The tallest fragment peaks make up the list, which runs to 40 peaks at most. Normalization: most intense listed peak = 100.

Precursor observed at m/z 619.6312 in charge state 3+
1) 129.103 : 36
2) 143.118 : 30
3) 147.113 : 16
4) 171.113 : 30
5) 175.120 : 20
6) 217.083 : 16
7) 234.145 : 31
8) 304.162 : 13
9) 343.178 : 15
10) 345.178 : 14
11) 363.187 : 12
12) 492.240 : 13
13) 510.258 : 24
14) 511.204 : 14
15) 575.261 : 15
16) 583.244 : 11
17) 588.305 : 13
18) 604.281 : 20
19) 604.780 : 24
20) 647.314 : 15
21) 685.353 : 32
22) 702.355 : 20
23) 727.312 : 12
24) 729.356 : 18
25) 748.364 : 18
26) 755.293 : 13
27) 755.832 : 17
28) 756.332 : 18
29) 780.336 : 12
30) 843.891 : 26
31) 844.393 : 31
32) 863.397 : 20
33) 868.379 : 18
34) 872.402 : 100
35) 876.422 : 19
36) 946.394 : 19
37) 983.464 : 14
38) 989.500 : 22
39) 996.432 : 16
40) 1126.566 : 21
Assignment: IGGGDTTEHIQTHFESK
Assignment confidence: more likely than not
Other possibilities: LGGGDTTEHIQTHFESK - less likely
Measured neutral mass: 1855.872 Da
Labelled peaks (first sequence): 129.10 is y1-H2O | 143.12 is a2 | 147.11 is y1 | 171.11 is b2 | 217.08 is DT internal | 234.15 is y2 | 345.18 is y3-H2O | 363.19 is y3 | 510.26 is y4 | 647.31 is y5 | 729.36 is y12++ | 748.36 is y6 | 843.89 is y15++ | 844.39 is y15++ isotope | 863.40 is y16-H2O++ | 868.38 is b9 | 872.40 is y16++ | 876.42 is y7 | 989.50 is y8 | 1126.57 is y9

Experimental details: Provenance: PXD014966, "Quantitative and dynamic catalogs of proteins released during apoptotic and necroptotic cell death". Sample organism: Homo sapiens. Sample conditions: time: 1 h; method: label-free. The peptides result from digestion with trypsin. The peptide ions were fragmented by HCD.